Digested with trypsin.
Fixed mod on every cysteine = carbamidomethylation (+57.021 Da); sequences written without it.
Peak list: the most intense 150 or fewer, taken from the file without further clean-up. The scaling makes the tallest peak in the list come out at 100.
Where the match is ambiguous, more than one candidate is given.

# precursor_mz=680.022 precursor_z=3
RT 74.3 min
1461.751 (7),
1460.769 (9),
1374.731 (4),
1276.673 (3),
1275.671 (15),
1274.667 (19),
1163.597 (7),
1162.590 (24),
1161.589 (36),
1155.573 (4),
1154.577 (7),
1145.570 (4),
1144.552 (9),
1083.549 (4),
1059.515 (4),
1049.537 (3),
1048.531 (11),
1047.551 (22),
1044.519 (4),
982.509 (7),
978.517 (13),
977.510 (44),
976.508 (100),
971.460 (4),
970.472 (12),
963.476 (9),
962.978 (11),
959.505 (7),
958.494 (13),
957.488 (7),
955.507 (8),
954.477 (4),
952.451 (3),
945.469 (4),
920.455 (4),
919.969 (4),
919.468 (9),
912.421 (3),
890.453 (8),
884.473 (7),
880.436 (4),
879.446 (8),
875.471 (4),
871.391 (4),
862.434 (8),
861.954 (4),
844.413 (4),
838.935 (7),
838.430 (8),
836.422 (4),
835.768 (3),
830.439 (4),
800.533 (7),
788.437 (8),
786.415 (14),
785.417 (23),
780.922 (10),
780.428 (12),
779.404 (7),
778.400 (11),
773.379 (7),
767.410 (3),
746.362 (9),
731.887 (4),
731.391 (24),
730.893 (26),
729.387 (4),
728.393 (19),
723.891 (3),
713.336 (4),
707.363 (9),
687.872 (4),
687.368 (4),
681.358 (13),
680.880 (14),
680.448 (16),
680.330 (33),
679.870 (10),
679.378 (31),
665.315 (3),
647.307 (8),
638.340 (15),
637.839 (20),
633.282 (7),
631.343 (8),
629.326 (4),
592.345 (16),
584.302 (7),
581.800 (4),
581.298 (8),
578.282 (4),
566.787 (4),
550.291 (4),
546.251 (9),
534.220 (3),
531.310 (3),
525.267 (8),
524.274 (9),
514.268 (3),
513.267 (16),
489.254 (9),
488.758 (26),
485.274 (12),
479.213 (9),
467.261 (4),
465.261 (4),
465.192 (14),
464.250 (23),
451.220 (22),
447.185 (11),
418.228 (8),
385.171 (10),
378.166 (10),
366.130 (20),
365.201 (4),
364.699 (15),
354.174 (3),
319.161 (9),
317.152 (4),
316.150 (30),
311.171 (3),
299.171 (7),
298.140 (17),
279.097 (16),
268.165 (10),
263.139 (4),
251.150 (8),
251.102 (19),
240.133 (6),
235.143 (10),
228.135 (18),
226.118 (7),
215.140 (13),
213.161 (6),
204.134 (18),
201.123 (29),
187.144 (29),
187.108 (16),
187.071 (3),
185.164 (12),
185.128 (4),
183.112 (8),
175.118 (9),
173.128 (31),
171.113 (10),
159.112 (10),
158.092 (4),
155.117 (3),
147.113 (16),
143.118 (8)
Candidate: LSDYVSVINAPTADKPYGK (99%)
Mods: none | Molecular formula: C92H144N22O30 | Theoretical neutral mass: 2037.0419 Da | Explained intensity: 61% | Neutral mass: 2037.044 Da
Marked peaks: 147.113 (y1); 173.128 (a2); 183.112 (b2-H2O); 185.164 (internal VI-CO); 187.071 (internal AD); 187.108 (y2-NH3); 201.123 (b2); 204.134 (y2); 213.161 (internal VI); 228.135 (internal IN); 235.143 (internal YV-CO); 251.102 (internal DY-CO); 263.139 (internal YV); 279.097 (internal DY); 298.140 (b3-H2O); 299.171 (internal INA); 316.150 (b3); 317.152 (b3 M+1); 366.130 (internal SDY); 378.166 (internal DYV); 385.171 (internal PTAD); 451.220 (a4); 464.250 (y4); 479.213 (b4); 488.758 (y9++); 513.267 (internal PTADK); 514.268 (internal PTADK M+1); 524.274 (y10++); 578.282 (b5); 581.298 (y11++); 581.800 (y11++ M+1); 592.345 (y5); 629.326 (y12-NH3++); 637.839 (y12++); 638.340 (y12++ M+1); 647.307 (b6-H2O); 665.315 (b6); 687.368 (y13++); 687.872 (y13++ M+1); 707.363 (y6); 730.893 (y14++); 731.391 (y14++ M+1); 731.887 (y14++ M+2); 746.362 (b7-H2O); 778.400 (y7); 779.404 (y7 M+1); 780.428 (y15++); 836.422 (b16++); 861.954 (y16++); 862.434 (y8-NH3); 879.446 (y8); 919.468 (y17++); 919.969 (y17++ M+1); 954.477 (y18-NH3++); 958.494 (y9-H2O); 959.505 (y9-H2O M+1); 962.978 (y18++); 963.476 (y18++ M+1); 976.508 (y9); 977.510 (y9 M+1); 978.517 (y9 M+2); 1047.551 (y10); 1144.552 (y11-NH3); 1161.589 (y11); 1162.590 (y11 M+1); 1163.597 (y11 M+2); 1274.667 (y12); 1275.671 (y12 M+1); 1276.673 (y12 M+2); 1460.769 (y14)